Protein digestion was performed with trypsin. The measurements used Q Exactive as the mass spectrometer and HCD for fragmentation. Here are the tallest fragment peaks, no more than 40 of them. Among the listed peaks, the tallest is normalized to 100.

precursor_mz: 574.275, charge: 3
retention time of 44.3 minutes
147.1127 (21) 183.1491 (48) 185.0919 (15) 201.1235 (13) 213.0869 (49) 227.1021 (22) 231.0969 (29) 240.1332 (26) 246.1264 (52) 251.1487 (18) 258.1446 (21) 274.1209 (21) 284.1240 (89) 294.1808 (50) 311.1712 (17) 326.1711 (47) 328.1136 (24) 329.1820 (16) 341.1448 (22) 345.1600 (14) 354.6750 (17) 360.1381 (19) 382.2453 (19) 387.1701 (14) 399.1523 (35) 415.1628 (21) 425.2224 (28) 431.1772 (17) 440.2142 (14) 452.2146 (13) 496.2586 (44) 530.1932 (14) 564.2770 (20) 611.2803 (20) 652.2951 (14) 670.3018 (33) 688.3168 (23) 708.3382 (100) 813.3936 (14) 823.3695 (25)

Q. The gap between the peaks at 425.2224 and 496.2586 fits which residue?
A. The observed gap, 71.0362, agrees with the residue mass of alanine (A), 71.0371.

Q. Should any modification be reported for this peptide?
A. No, there is none to report.

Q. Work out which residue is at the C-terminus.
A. K, that is, lysine.

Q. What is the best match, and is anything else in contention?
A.
#1 EKTEEAPIDPDAMFK - 0.99

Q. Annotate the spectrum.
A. 708.34 [y6] | 284.12 [int PDA] | 294.18 [y2] | 326.17 [int PID] | 496.26 [y4] | 399.15 [int DPDA] | 670.30 [b6-H2O] | 425.22 [y3] | 240.13 [b2-H2O] | 823.37 [y7] | 328.11 [int DPD] | 688.32 [b6] | 147.11 [y1] | 258.14 [b2] | 415.16 [int PDAM] | 611.28 [y5] | 360.14 [int TEE] | 354.68 [y6++] | 431.18 [int TEEA]